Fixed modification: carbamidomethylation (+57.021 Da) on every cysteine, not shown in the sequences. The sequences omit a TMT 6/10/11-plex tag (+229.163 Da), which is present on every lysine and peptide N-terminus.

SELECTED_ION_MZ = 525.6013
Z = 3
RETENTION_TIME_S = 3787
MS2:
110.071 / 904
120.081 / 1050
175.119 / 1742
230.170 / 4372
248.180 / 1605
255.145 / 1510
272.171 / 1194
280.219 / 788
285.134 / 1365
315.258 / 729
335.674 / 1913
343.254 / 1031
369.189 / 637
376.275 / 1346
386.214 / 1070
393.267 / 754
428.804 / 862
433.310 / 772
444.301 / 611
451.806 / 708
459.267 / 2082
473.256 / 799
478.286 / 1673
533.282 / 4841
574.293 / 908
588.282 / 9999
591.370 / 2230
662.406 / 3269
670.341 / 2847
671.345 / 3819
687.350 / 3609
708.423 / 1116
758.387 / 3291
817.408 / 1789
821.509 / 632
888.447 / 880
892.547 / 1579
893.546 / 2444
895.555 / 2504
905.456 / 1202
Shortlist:
  DGADVAFHFNPR (0.99)
Modified residues: only the fixed ones
Monoisotopic mass: 1573.7840 Da
Cleavages seen: 9 of 11
Assignments:
- 175.12: y1
- 272.17: y2
- 386.21: y3
- 533.28: y4
- 670.34: y5
- 335.67: y5++
- 817.41: y6
- 888.45: y7
- 473.26: b3
- 588.28: b4
- 687.35: b5
- 758.39: b6
- 905.46: b7
- 255.15: y2-NH3
- 369.19: y3-NH3
- 285.13: int(FH)
- 110.07: immonium H
- 120.08: immonium F
- 230.17: intact tag

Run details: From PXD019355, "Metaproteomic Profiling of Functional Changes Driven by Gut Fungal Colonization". Origin (species): Mus musculus. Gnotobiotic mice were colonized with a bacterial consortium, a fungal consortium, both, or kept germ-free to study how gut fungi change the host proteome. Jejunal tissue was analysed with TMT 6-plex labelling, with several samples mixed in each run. Recorded for this sample: material: jejunal tissue. Proteins were digested with trypsin. Spectra were acquired by HCD fragmentation; the instrument was Orbitrap Fusion Lumos.